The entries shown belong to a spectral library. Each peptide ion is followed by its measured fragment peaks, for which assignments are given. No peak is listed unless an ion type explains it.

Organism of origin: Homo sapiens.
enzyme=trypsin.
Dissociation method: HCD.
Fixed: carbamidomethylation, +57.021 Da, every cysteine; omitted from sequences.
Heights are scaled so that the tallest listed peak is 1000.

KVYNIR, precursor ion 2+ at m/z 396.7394
<peaks>
136.076: 47 "imm(Y)"
175.119: 74 "y1"
200.175: 11 "a2"
210.160: 11 "b2-18"
211.143: 44 "b2-17"
228.170: 29 "b2"
271.176: 34 "y2-17"
278.113: 32 "YN internal"
288.202: 27 "y2"
377.181: 22 "VYN internal"
385.219: 29 "y3-17"
388.226: 245 "precursor-17^2+"
402.243: 62 "y3"
548.285: 32 "y4-17"
565.308: 1000 "y4"
664.376: 830 "y5"
</peaks>
Confidence: firm, 99%